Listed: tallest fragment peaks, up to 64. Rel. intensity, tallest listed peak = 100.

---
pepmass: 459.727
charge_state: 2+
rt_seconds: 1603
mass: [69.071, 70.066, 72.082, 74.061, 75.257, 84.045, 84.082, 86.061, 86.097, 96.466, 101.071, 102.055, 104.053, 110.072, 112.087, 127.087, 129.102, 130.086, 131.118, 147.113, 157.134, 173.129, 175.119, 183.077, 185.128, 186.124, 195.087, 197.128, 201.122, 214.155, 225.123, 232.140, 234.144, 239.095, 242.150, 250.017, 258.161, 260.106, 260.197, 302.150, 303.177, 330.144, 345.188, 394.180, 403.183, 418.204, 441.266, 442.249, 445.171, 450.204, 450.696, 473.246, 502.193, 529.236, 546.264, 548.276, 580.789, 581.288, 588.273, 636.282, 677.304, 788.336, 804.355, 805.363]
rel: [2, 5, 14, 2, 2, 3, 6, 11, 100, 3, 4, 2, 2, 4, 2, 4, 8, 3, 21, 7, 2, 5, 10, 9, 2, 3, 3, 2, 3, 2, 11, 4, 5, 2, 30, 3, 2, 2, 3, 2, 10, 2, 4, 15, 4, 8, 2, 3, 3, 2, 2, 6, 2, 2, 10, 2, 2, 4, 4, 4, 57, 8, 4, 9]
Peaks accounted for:
  175.12 y1 +R
  232.14 y2 +G
  303.18 y3 +A
  418.20 y4 +D
  546.26 y5 +Q
  677.30 y6 +M
  805.36 y7 +Q
  403.18 y7^2
  242.15 b2 +IQ
  529.24 y5-17
  788.34 y7-17
  394.18 y7-18^2
  225.12 b2-17
  214.16 a2
  260.11 internal QM
  84.05 imm Q-17
  86.10 imm L/I
  101.07 imm Q
  104.05 imm M
  112.09 imm R-17
Assignment: IQMQDAGR, 99%
Modified residues: none; Calculated monoisotopic mass: 917.4389 Da; Bonds covered: 7 of 7; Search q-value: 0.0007; Neutral mass: 917.439 Da; Residues whose order the peaks leave open: none

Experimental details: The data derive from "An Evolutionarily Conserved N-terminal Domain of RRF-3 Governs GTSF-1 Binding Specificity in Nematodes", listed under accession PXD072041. Organisms in this study: Caenorhabditis briggsae and Pristionchus pacificus. Experimental condition: material: whole animals (gravid adults); genotype: wild type; treatment: IgG control (rabbit IgG); time: adult; extract: immunoprecipitation. Protease for the digest: trypsin. Instrument used: Q Exactive Plus. Fragmentation used: HCD.